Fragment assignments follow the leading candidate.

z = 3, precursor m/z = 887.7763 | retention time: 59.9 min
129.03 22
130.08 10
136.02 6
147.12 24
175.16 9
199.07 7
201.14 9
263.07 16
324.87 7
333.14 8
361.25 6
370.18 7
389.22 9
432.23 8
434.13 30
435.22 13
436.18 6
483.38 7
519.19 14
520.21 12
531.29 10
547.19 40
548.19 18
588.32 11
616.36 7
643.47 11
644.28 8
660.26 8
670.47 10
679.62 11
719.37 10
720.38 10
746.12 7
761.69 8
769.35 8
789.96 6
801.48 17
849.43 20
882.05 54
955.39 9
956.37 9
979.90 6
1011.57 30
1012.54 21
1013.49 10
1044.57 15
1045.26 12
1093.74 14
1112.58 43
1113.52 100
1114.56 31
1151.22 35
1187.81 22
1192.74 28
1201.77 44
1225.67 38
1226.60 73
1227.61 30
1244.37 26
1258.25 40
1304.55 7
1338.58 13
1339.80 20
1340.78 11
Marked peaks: 147.12 y1; 361.25 y3; 588.32 y10^2+; 1304.55 y11; 1011.57 y18^2+; 769.35 b6; 955.39 b8; 979.90 b17^2+; 1044.57 b18^2+; 1151.22 b20^2+; 1201.77 b21^2+; 1258.25 b22^2+; 129.03 y1-H2O; 670.47 b12-H2O^2+; 1192.74 b21-H2O^2+; 370.18 a3; 679.62 b12^2+ or y12-H2O^2+; 801.48 b21^3+ or y21-H2O^3+; 882.05 precursor-H2O^3+
Peptide: LQRELEDATETAEAMNREVNTLK, 99%
PTMs: none
Formula: C109H185N33O42S
Calculated monoisotopic mass: 2660.3076 Da
Matched intensity: 32%
Backbone bonds with an ion: 10 of 22
Protein's organism: Xenopus laevis
Neutral mass: 2660.307 Da

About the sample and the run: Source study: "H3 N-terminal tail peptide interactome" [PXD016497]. Organism of origin: Xenopus laevis. Streptavidin beads carrying biotinylated H3.3 tail peptides incubated with interphase or mitotic egg extracts, washed, on-bead trypsin/LysC digestion, C18 StageTip desalting; RSLCnano nanoLC coupled to an Orbitrap Fusion Tribrid; Sequest HF search (Proteome Discoverer). Recorded for this sample: material: egg extract; extract: biotinylated H3.3 N-terminal tail peptide pull-down, streptavidin beads. Proteins were proteolysed with trypsin. Ions fragmented via HCD. Fragment tolerance: 0.5 m/z.